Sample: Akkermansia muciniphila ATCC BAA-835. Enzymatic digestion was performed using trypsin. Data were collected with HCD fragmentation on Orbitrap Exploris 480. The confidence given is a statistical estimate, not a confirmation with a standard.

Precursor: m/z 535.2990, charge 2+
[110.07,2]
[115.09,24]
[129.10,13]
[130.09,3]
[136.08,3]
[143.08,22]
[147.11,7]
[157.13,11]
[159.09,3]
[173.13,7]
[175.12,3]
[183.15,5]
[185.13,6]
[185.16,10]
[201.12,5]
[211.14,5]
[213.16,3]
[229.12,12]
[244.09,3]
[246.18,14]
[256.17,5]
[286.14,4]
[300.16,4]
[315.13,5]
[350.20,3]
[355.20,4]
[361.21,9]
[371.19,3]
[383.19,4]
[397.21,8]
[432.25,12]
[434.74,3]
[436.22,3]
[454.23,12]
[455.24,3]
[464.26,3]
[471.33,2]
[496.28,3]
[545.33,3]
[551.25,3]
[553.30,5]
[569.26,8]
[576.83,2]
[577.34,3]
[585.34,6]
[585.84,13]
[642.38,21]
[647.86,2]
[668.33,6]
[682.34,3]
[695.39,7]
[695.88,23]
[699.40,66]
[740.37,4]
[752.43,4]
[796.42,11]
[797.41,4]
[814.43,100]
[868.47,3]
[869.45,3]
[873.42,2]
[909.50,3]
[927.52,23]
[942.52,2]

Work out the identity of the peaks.
147.11 is y1 +K, 246.18 is y2 +V, 361.21 is y3 +D, 432.25 is y4 +A, 545.33 is y5 +L, 642.38 is y6 +P, 699.40 is y7 +G, 350.20 is y7^2, 814.43 is y8 +D, 927.52 is y9 +I, 464.26 is y9^2, 143.08 is b2 +AA, 256.17 is b3 +I, 371.19 is b4 +D, 129.10 is y1-18, 130.09 is y1-17, 796.42 is y8-18, 797.41 is y8-17, 909.50 is y9-18, 115.09 is a2, 157.13 is internal AI-28, 183.15 is internal PL-28, 185.13 is internal AI, 201.12 is internal ID-28, 211.14 is internal PL, 229.12 is internal ID, 286.14 is internal IDG, 300.16 is internal AID, 383.19 is internal IDGP, 397.21 is internal PLAD, 496.28 is internal PLADV

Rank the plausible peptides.
AAIDGPLADVK, 99%

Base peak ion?
The peak at m/z 814.43 is the ion y8, which here means the last 8 residues (DGPLADVK), charge 1+.

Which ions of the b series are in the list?
b2, b3 and b4.